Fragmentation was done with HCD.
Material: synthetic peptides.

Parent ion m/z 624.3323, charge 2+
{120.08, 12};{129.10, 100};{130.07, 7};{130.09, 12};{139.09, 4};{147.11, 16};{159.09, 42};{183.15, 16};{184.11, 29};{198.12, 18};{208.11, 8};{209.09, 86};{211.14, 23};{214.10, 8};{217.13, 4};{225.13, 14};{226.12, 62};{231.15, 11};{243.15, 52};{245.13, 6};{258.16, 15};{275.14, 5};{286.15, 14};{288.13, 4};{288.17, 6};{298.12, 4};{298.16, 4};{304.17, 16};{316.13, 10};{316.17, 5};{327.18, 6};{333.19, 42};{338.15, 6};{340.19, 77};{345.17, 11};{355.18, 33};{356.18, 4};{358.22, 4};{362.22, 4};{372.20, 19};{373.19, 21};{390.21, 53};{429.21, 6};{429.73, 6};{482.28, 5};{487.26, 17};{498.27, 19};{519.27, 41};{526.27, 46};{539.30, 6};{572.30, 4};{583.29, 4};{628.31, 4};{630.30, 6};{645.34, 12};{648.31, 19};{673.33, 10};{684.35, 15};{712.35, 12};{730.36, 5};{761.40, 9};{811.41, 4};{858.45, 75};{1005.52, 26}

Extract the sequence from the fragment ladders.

The precursor ion (m/z 624.3323, charge 2+) has a neutral mass of 1246.650 Da.

y series, read from the C-terminus, beginning at water plus a proton (19.018):
y1 147.11: +128.09 = K
y2 333.19: +186.08 = W
y3 519.27: +186.08 = W
y4 648.31: +129.04 = E
y5 761.40: +113.09 = L/I
y6 858.45: +97.05 = P
y7 1005.52: +147.07 = F
What is left from the last y ion to MH+: 242.14 = possibly E + L/I, or K + N (order not shown)

b ladder (N-terminus first), start = proton (1.007):
b2 243.15: +242.14 = possibly E + L/I, or K + N (order not shown)
b3 390.21: +147.06 = F

That gives [242.14 Da]FPLEWWK; these steps do not settle the rest. L = Leu or Ile.

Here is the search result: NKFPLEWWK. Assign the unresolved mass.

242.14 Da is NK, whose residues add up to 242.138.
Its calculated mass is 1246.650 Da, and the precursor gives 1246.650.

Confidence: secure, 99%
Peak assignments: imm(F) at 120.08; y1-H2O at 129.10; y1-NH3 at 130.09; y1 at 147.11; imm(W) at 159.09; internal PL-CO at 183.15; internal PL at 211.14; internal FP-CO at 217.13; b2-H2O at 225.13; b2-NH3 at 226.12; b2 at 243.15; internal FP at 245.13; internal EW-CO at 288.13; internal EW-H2O at 298.12; internal EW at 316.13; y2-NH3 at 316.17; y2 at 333.19; internal PLE at 340.19; internal FPL at 358.22; a3 at 362.22; b3-H2O at 372.20; b3-NH3 at 373.19; b3 at 390.21; internal LEW at 429.21; y6^2 at 429.73; internal FPLE at 487.26; y3 at 519.27; internal PLEW at 526.27; y4-H2O at 630.30; y4 at 648.31; internal PLEWW at 712.35; y5 at 761.40; y6 at 858.45; y7 at 1005.52